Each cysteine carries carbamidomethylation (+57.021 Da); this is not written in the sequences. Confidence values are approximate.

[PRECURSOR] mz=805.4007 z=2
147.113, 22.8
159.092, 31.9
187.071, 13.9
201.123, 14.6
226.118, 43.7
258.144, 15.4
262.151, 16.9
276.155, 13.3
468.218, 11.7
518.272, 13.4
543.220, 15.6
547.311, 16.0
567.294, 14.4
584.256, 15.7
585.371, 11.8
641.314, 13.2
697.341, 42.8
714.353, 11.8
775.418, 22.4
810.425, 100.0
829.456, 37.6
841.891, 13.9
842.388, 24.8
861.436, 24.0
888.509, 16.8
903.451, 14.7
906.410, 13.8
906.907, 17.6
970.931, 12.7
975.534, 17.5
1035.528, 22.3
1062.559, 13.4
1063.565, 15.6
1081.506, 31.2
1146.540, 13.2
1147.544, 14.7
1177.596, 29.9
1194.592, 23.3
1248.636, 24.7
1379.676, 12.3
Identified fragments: [(147.11, "y(1)"), (775.42, "y(7)"), (975.53, "y(9)"), (888.51, "y(8)"), (547.31, "y(5)"), (201.12, "y(2)-NH3")]
Peptide: KCMSQSLDLSELAK
Reliability: probable
Other possibilities: n/a
Mods: only the fixed ones
Mass error: +1.1 ppm
Share of listed intensity explained: 13%
Bond coverage: 5 of 13
From protein: GIT ArfGAP 1 (GIT1, A0A3Q1M7Q3)
Taxon: Bos taurus
Specificity: one end was not made by the enzyme

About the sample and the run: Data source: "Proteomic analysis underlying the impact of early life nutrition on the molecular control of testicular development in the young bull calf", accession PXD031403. The analysed material came from Bos taurus. Sample details: material: testes parenchyma. The digesting enzyme was trypsin. Instrument: Q Exactive; fragmentation: HCD.